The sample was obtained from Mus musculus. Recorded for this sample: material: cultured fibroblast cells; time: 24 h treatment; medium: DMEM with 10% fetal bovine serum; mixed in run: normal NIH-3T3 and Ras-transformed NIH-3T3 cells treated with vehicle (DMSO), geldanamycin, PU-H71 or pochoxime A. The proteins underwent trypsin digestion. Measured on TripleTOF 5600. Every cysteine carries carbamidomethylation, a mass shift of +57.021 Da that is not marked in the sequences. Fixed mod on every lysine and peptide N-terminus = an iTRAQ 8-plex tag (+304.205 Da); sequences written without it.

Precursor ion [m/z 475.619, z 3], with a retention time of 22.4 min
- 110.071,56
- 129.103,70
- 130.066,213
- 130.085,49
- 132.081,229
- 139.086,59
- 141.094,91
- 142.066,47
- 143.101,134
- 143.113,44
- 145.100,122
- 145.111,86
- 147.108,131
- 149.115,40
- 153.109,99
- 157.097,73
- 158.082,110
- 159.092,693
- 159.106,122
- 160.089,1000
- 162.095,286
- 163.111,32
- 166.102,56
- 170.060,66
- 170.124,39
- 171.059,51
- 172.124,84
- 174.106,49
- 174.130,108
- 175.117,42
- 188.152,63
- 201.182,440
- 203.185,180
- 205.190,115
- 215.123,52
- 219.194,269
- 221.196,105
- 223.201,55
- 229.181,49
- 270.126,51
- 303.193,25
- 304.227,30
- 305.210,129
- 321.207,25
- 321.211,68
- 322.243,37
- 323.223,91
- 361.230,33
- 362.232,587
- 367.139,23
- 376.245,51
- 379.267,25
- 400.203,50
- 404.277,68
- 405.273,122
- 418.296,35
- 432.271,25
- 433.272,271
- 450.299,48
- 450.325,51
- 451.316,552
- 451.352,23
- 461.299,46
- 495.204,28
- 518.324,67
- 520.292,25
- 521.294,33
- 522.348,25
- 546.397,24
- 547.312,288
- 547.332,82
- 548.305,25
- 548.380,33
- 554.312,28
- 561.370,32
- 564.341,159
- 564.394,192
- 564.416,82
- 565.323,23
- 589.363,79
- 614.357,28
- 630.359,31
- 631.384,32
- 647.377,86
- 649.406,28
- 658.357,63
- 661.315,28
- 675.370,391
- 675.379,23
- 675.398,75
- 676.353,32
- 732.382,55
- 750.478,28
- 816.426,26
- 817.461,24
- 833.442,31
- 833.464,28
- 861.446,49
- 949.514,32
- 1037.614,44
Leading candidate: GANQWIK
Reliability: 0.98
Modified residues: only the fixed ones
Calculated mass: 1423.8397 Da
Intensity explained: 32%
Cleavages seen: 6 of 6
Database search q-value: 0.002
From protein: Pyruvate dehydrogenase E1 component subunit alpha, somatic form, mitochondrial (Pdha1, P35486)
Neutral mass: 1423.835 Da
Residues the ladder does not order: none
Fragment annotation:
m/z 159.092: imm. W
m/z 305.210: tag ion
m/z 362.232: b1
m/z 405.273: a2
m/z 433.272: b2
m/z 451.316: y1
m/z 547.312: b3
m/z 564.394: y2
m/z 647.377: a4
m/z 675.370: b4
m/z 750.478: y3
m/z 861.446: b5